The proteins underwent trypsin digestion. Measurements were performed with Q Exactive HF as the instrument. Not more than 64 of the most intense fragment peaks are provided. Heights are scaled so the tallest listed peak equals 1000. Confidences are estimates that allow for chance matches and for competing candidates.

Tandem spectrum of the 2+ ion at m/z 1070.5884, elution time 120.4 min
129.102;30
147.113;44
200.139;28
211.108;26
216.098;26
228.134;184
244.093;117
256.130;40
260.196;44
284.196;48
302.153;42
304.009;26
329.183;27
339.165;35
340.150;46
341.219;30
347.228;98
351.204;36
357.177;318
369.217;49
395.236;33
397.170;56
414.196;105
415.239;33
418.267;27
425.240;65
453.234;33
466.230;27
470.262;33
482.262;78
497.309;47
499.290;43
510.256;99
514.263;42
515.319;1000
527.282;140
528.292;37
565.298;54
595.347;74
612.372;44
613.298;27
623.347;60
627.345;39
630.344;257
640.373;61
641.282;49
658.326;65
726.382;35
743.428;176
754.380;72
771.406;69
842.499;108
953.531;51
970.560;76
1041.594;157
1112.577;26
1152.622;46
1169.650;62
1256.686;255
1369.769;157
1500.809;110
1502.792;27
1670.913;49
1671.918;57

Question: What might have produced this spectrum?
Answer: INELGLMLSQAQVIDPASLK
Est. probability: 98%
Other candidates: none in contention

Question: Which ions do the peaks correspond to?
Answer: y5 at 515.319, b3 at 357.177, y6 at 630.344, y12 at 1256.686, b2 at 228.134, y7 at 743.428, y10 at 1041.594, y13 at 1369.769, b5 at 527.282, internal-NE at 244.093, y14 at 1500.809, y8 at 842.499, internal-NELG at 414.196, b5-17 at 510.256, y3 at 347.228, y9 at 970.560, b7-17 at 754.380, b7 at 771.406, internal-VIDP at 425.240, y11 at 1169.650, y16 M+1 at 1671.918, y16 at 1670.913, internal-LGL at 284.196, y5-18 at 497.309, b3-17 at 340.150, y1 at 147.113, y2 at 260.196, a5 at 499.290, internal-GLM at 302.153, internal-PAS at 256.130, b3-18 at 339.165, b4 at 470.262, b4-17 at 453.234, internal-LGLM at 415.239, y1-18 at 129.102, internal-QVI at 341.219, a2 at 200.139, y4 at 418.267, a3 at 329.183, b2-17 at 211.108, internal-SQ at 216.098